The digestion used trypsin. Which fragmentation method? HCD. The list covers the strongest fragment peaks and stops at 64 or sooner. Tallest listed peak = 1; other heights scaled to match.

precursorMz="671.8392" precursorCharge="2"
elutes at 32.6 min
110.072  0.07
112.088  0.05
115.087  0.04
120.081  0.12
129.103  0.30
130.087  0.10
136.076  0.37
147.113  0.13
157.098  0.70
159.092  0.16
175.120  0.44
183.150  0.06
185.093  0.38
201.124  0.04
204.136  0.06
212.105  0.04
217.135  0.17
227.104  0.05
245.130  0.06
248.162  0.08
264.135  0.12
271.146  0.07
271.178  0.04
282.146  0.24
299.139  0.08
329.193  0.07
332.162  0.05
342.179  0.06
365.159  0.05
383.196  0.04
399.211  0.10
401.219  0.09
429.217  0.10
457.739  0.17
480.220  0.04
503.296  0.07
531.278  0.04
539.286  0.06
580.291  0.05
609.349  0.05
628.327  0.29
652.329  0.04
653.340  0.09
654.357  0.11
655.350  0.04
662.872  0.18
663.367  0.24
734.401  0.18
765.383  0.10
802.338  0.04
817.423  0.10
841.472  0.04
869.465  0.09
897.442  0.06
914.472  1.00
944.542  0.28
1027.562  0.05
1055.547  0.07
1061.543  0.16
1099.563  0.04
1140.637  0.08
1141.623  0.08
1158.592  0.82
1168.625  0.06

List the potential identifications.
SPPFPGQESLQR (99%)

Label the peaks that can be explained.
112.09 [imm(R-NH3)], 120.08 [imm(F)], 157.10 [a2], 175.12 [y1], 185.09 [b2], 201.12 [internal SL], 217.14 [internal PF-CO], 245.13 [internal PF], 264.14 [b3-H2O], 282.15 [b3], 401.22 [a4], 429.22 [b4], 457.74 [y8^2], 503.30 [y4], 531.28 [y9^2], 628.33 [y11^2], 817.42 [y7], 897.44 [y8-NH3], 914.47 [y8], 1061.54 [y9], 1158.59 [y10]

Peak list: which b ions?
b2, b3 and b4.

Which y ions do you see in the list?
y1, y4, y7, y8, y9, y10 and y11.